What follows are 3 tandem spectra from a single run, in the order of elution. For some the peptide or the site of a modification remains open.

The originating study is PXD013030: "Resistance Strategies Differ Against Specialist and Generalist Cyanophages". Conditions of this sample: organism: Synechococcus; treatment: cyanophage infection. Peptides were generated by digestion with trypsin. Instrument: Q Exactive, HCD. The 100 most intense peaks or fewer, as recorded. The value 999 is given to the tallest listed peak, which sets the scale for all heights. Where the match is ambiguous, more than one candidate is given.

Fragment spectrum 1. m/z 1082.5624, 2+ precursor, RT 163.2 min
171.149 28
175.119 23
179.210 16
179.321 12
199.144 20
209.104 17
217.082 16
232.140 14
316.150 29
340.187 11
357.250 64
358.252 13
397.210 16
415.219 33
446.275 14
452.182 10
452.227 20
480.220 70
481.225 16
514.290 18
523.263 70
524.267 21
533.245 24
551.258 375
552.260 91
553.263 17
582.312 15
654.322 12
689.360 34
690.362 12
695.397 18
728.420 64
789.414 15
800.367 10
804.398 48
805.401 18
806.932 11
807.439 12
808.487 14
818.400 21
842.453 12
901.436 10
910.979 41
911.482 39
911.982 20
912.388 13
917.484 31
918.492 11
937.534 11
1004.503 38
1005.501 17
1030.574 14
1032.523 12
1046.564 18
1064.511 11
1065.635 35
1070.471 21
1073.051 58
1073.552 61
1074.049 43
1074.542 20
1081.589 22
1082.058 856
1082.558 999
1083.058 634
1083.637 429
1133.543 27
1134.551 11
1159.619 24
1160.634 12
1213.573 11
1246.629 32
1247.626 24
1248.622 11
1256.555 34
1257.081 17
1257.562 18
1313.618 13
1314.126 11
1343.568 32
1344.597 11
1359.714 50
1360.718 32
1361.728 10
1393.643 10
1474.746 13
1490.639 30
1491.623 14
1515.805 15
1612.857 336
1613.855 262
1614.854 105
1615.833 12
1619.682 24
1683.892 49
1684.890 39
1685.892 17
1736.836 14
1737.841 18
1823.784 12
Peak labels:
  175.119 y1
  209.104 int. HA
  217.082 int. ES
  232.140 y2
  316.150 int. ESV
  446.275 y4
  452.227 a5
  480.220 b5
  481.225 b5 13C
  523.263 a6
  524.267 a6 13C
  533.245 b6-H2O
  551.258 b6
  552.260 b6 13C
  553.263 b6 13C2
  689.360 y7
  690.362 y7 13C
  804.398 b9
  805.401 b9 13C
  806.932 y16^2
  807.439 y16^2 13C
  818.400 y8
  842.453 y17^2
  910.979 y18^2
  911.482 y18^2 13C
  911.982 y18^2 13C2
  917.484 b10
  918.492 b10 13C
  1004.503 y10
  1005.501 y10 13C
  1030.574 b11
  1032.523 y21^2
  1073.051 prec-H2O^2
  1073.552 prec-H2O^2 13C
  1074.049 prec-H2O^2 13C2
  1074.542 prec-H2O^2 13C3
  1082.058 prec^2
  1082.558 prec^2 13C
  1083.058 prec^2 13C2
  1133.543 y11
  1134.551 y11 13C
  1159.619 b12
  1359.714 y13
  1360.718 y13 13C
  1361.728 y13 13C2
  1474.746 b15
  1515.805 y15
  1612.857 y16
  1613.855 y16 13C
  1614.854 y16 13C2
  1683.892 y17
  1684.890 y17 13C
  1685.892 y17 13C2
Possible peptides: {"VGADHAPGVLLESVEGGETLGR with an M+1 precursor": "secure"}
Mods: none | Bonds covered: 14 of 21

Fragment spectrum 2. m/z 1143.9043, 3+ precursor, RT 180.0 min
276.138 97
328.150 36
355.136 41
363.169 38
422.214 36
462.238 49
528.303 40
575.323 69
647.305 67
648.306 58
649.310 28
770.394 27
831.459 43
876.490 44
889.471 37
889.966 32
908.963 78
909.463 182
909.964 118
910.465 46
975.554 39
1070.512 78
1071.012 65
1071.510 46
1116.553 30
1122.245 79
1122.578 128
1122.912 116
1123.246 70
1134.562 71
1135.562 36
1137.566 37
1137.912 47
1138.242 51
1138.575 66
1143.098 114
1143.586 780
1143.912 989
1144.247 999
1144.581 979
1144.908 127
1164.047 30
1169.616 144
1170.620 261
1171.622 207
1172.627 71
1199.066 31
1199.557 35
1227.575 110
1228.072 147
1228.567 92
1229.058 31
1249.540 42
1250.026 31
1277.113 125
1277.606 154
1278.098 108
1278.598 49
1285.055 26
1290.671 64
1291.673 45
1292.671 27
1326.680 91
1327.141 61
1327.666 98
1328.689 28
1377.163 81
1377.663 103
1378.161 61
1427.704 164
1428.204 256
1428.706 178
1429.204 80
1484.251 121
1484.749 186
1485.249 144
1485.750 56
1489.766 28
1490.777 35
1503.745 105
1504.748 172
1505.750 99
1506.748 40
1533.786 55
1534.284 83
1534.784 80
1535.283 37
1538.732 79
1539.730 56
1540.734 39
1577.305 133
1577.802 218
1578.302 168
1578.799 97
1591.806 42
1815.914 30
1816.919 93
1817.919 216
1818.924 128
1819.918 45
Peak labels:
  276.138 b2
  363.169 b3
  462.238 b4
  575.323 b5
  876.490 b8
  975.554 b9
  1070.512 y20^2
  1071.012 y20^2 13C
  1071.510 y20^2 13C2
  1116.553 y10-H2O
  1134.562 y10
  1135.562 y10 13C
  1137.566 prec-H2O^3
  1199.066 y23^2
  1199.557 y23^2 13C
  1227.575 y24^2
  1228.072 y24^2 13C
  1228.567 y24^2 13C2
  1229.058 y24^2 13C3
  1277.113 y25^2
  1277.606 y25^2 13C
  1278.098 y25^2 13C2
  1278.598 y25^2 13C3
  1377.163 y27^2
  1377.663 y27^2 13C
  1378.161 y27^2 13C2
  1427.704 y28^2
  1428.204 y28^2 13C
  1428.706 y28^2 13C2
  1429.204 y28^2 13C3
  1484.251 y29^2
  1484.749 y29^2 13C
  1485.249 y29^2 13C2
  1485.750 y29^2 13C3
  1533.786 y30^2
  1534.284 y30^2 13C
  1534.784 y30^2 13C2
  1535.283 y30^2 13C3
  1577.305 y31^2
  1577.802 y31^2 13C
  1578.302 y31^2 13C2
  1578.799 y31^2 13C3
Possible peptides: {"M(+15.99)KSVITTVVGAADSASRFPSASDMESVQGSIQR with an M+1 precursor": "probable"}
Mods: oxidation on M1 | Bonds covered: 10 of 32

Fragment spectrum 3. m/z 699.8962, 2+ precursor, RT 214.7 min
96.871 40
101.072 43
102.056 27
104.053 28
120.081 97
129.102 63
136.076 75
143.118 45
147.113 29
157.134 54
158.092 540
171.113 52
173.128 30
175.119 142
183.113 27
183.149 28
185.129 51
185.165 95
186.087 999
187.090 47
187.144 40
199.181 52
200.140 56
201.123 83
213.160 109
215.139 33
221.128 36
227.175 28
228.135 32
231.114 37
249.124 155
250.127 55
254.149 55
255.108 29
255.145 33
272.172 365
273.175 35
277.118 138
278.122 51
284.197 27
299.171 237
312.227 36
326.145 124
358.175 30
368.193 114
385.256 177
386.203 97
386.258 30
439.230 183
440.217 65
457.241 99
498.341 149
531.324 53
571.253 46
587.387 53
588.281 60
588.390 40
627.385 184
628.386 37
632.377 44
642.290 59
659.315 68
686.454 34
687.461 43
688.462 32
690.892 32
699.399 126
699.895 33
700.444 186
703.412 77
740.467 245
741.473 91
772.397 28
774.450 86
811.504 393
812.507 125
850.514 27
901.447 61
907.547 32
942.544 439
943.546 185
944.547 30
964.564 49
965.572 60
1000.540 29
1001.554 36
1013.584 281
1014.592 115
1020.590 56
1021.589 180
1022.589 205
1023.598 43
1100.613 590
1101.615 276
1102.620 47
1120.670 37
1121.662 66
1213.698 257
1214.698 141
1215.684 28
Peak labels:
  102.056 imm. E
  104.053 imm. M
  157.134 int. AL-CO
  158.092 a2
  173.128 int. LS-CO
  175.119 y1
  183.113 int. LS-H2O
  185.129 int. AL
  186.087 b2
  187.090 b2 13C
  199.181 int. LL-CO
  201.123 int. LS
  227.175 int. LL
  255.145 y2-NH3
  272.172 y2
  273.175 y2 13C
  299.171 b3
  368.193 b4-H2O
  385.256 y3
  386.203 b4
  386.258 y3 13C
  439.230 b5-H2O
  457.241 b5
  498.341 y4
  588.281 b6
  627.385 y5
  628.386 y5 13C
  659.315 b7
  690.892 prec-H2O^2
  699.895 prec^2
  740.467 y6
  741.473 y6 13C
  772.397 b8
  811.504 y7
  812.507 y7 13C
  901.447 b9
  942.544 y8
  943.546 y8 13C
  944.547 y8 13C2
  1013.584 y9
  1014.592 y9 13C
  1100.613 y10
  1101.615 y10 13C
  1102.620 y10 13C2
  1213.698 y11
  1214.698 y11 13C
Possible peptides: {"(+57.02)-GALSAMALELLPR": "favoured"}